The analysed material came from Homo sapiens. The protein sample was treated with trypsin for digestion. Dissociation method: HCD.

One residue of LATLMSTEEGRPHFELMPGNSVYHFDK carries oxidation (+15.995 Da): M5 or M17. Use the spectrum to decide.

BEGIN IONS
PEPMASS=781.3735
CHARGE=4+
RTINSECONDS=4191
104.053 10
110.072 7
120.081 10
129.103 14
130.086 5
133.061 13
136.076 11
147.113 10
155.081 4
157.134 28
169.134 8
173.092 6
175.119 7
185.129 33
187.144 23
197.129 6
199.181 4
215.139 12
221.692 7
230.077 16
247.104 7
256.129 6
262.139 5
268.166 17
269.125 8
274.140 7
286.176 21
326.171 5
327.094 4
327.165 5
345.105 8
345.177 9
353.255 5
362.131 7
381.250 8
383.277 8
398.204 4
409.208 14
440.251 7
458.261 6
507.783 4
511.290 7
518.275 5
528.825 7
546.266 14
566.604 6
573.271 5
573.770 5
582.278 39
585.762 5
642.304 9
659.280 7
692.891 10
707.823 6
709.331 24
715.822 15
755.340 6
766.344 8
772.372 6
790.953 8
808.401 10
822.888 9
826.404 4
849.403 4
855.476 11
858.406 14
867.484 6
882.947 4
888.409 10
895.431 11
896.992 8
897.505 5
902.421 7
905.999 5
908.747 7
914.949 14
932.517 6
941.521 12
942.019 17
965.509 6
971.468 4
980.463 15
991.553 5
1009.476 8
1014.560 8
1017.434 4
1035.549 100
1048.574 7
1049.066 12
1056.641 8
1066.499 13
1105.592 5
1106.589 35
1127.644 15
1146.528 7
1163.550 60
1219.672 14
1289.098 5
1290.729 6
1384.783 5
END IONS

The modified site is M5, giving LATLM[Oxidation]STEEGRPHFELMPGNSVYHFDK. The ions b15^2+ at 858.406 and b16^2+ at 914.949 fit M5 and not M17.

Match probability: 99%
Identified fragments:
mz,ion
1163.55,y10
582.28,y10^2+
185.13,b2
157.13,a2
709.33,y5
187.14,int. TL-CO
286.18,b3
268.17,b3-H2O
980.46,b17^2+
546.27,y4
914.95,b16^2+
858.41,b15^2+
409.21,y3
129.10,y1-H2O
1066.50,y9
215.14,int. TL
136.08,immonium Y
895.43,y7
120.08,immonium F
808.40,y6
104.05,immonium M
147.11,y1
1009.48,y8
269.13,int. PGN
381.25,b4-H2O
1146.53,y10-NH3
908.75,y23^3+
110.07,immonium H
902.42,y15-NH3^2+
197.13,int. TL-H2O
772.37,b21^3+
173.09,int. AT
573.77,y10-NH3^2+
130.09,y1-NH3
262.14,y2
573.27,y10-H2O^2+
849.40,b15-H2O^2+
971.47,b17-H2O^2+
155.08,int. PG